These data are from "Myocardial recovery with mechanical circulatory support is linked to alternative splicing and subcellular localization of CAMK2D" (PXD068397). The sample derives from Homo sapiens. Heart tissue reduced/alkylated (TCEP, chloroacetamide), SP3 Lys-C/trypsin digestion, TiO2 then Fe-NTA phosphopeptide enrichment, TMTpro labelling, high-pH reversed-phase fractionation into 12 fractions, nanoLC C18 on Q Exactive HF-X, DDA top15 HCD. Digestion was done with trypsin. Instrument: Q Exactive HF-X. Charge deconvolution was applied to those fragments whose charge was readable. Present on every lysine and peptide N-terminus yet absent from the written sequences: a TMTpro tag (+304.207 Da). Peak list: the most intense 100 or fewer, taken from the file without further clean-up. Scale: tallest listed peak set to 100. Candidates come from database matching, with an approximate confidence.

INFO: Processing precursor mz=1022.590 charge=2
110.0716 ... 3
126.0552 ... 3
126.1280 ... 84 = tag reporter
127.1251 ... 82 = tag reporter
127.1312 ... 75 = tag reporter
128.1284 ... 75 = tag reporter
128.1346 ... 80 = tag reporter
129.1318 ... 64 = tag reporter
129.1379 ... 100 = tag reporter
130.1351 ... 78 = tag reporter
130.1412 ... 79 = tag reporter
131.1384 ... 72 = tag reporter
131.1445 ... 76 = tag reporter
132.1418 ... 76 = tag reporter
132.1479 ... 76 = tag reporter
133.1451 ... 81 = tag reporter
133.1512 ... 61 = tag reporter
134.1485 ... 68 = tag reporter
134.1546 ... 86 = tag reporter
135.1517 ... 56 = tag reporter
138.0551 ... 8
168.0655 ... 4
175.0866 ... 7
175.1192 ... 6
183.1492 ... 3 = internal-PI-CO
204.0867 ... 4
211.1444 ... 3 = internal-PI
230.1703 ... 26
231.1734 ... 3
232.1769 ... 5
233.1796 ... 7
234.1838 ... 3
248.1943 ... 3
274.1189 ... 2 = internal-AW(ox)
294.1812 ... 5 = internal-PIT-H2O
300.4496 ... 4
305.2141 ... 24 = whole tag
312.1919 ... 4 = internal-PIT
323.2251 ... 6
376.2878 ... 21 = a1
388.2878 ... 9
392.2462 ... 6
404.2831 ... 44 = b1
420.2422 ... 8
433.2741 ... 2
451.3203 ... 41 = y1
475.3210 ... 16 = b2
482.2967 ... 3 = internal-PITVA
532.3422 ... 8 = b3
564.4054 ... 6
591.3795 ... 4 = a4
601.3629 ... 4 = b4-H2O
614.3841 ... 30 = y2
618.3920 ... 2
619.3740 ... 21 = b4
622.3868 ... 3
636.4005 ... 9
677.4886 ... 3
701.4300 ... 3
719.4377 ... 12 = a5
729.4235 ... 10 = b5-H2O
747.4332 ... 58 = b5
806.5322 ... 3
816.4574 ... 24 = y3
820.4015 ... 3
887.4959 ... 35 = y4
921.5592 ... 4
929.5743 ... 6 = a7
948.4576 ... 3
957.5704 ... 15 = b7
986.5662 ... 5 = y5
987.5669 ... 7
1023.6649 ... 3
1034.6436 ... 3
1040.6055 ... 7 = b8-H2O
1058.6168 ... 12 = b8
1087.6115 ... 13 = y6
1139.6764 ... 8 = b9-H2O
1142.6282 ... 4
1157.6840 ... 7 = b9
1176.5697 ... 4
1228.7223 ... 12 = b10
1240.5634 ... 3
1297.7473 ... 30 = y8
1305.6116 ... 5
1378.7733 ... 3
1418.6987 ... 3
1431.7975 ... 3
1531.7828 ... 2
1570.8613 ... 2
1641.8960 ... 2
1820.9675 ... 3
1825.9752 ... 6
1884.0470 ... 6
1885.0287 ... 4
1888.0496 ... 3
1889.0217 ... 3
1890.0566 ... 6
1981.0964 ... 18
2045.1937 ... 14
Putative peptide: VAGSQPITVAW(ox)YK [good, 90%]
Molecular formula: C83[13C]14H152N18[15N]4O25; Share of listed intensity explained: 88%; Protein match: Titin (TTN, Q8WZ42); Protein positions: 9200-9212; Precursor neutral mass: 2043.165 Da; Residues the ladder does not order: P6-I7